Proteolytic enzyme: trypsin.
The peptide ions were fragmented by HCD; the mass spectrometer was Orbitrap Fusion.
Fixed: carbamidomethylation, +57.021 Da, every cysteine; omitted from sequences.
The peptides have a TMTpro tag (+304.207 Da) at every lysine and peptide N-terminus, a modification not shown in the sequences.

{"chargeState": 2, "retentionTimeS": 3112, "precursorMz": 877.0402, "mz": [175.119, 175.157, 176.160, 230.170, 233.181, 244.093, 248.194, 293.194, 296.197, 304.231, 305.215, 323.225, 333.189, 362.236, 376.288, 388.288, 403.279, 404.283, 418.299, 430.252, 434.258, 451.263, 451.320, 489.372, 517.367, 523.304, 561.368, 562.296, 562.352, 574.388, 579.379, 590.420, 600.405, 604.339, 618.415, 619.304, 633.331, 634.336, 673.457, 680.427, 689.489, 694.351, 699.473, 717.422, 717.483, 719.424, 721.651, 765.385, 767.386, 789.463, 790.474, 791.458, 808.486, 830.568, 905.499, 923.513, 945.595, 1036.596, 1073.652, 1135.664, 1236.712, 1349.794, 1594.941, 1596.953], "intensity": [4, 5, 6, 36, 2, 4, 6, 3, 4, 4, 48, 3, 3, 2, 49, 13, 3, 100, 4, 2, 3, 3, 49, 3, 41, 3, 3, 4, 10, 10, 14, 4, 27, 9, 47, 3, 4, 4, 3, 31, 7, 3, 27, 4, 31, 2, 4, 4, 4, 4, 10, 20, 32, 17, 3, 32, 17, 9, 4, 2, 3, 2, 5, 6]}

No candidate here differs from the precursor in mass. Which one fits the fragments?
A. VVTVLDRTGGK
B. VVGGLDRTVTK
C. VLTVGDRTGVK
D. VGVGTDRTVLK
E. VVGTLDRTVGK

The peptide is VLTVGDRTGVK (C). b and y ions matched in the spectrum: 3 for A, 3 for B, 5 for C, 3 for D and 3 for E.

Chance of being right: 0.90
Peak labels:
- whole tag, 305.215
- a1, 376.288
- b1, 404.283
- y1, 451.320
- a2, 489.372
- b2, 517.367
- a3, 590.420
- b3-H2O, 600.405
- b3, 618.415
- a4, 689.489
- b4-H2O, 699.473
- b4, 717.483